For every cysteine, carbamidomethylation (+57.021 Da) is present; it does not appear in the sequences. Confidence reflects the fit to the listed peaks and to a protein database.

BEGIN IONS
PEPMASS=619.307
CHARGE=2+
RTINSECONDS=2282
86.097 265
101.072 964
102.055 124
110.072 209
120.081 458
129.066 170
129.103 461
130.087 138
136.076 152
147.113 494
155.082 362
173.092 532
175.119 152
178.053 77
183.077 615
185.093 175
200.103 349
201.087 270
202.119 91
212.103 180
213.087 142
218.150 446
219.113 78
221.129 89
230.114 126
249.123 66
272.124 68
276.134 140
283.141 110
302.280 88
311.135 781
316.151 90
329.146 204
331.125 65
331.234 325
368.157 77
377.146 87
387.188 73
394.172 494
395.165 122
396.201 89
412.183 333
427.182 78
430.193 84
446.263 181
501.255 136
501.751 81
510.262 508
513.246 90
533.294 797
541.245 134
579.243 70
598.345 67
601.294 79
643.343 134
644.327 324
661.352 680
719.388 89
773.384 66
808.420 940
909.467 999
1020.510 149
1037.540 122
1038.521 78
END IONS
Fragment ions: 147.113 -> y1+ +K, 218.150 -> y2+ +A, 331.234 -> y3+ +L, 446.263 -> y4+ +D, 533.294 -> y5+ +S, 661.352 -> y6+ +Q, 808.420 -> y7+ +F, 909.467 -> y8+ +T, 201.087 -> b2+ +EA, 329.146 -> b3+ +Q, 430.193 -> b4+ +T, 129.103 -> y1-H2O+, 130.087 -> y1-NH3+, 643.343 -> y6-H2O+, 644.327 -> y6-NH3+, 396.201 -> y7-NH3++, 1020.510 -> y9-NH3+, 510.262 -> y9-H2O++, 183.077 -> b2-H2O+, 311.135 -> b3-H2O+, 412.183 -> b4-H2O+, 102.055 -> a1+, 173.092 -> a2+, 200.103 -> internal AQ, 202.119 -> internal QT-CO, 212.103 -> internal QT-H2O, 221.129 -> internal TF-CO, 230.114 -> internal QT, 249.123 -> internal TF, 276.134 -> internal FQ, 316.151 -> internal SDL, 331.125 -> internal QSD, 387.188 -> internal SDLA, 86.097 -> immonium L/I, 101.072 -> immonium Q, 120.081 -> immonium F
Sequences that fit:
1. EAQTFQSDLAK 99%
Formula: C53H84N14O20
Calculated monoisotopic mass: 1236.5986 Da
Cleavages seen: 9 of 10
From protein: thioredoxin-dependent peroxiredoxin (Esi_0254_0022, D8LJF6)
Measured neutral mass: 1236.599 Da
Order taken from the database: E1-A2

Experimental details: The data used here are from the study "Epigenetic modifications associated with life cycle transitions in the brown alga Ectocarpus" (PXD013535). Sample species: Ectocarpus siliculosus. Proteins were cut into peptides with trypsin. Instrument and fragmentation method: Q Exactive HF-X, HCD.